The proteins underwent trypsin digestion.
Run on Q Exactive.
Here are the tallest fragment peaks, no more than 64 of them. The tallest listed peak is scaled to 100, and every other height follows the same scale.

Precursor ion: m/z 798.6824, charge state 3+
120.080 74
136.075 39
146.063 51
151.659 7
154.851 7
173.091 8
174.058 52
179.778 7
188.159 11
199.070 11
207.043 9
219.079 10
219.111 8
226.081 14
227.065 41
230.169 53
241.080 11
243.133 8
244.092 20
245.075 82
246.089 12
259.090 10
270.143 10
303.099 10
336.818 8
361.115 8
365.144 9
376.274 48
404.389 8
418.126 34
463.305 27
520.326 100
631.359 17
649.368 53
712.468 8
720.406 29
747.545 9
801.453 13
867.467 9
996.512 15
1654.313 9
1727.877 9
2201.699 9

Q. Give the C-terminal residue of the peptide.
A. Residue: lysine (K).

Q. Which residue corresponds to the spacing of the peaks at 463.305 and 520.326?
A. The observed gap, 57.021, agrees with the residue mass of glycine (G), 57.021.

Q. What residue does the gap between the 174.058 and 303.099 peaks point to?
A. Gap: 129.041 | Match: glutamate (E) | Residue mass: 129.043

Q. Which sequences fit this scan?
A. [+42.0106]-MEDMNEYSNIEEFAEGSK[+229.1629] [very high]

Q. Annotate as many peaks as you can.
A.
  376.274 y1 +K[+229.1629]
  463.305 y2 +S
  520.326 y3 +G
  649.368 y4 +E
  720.406 y5 +A
  867.467 y6 +F
  996.512 y7 +E
  174.058 b1 +[+42.0106]-M
  303.099 b2 +E
  418.126 b3 +D
  631.359 y4-H2O
  146.063 a1
  219.111 int FA
  226.081 int NE-H2O
  227.065 int ED-H2O
  241.080 int EE-H2O
  243.133 int IE
  244.092 int NE
  245.075 int ED
  246.089 int MN
  259.090 int EE
  361.115 int DMN
  365.144 int YSN
  120.080 immonium F
  136.075 immonium Y
  230.169 intact tag

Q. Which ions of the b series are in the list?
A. b1, b2 and b3.

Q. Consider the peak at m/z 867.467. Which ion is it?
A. m/z 867.467 is due to y6, that is, the last 6 residues (FAEGSK), charge 1+.

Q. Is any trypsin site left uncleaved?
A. No missed sites.

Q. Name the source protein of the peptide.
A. Heterogeneous nuclear ribonucleoprotein D-like (HNRNPDL, O14979), residues 120 to 137.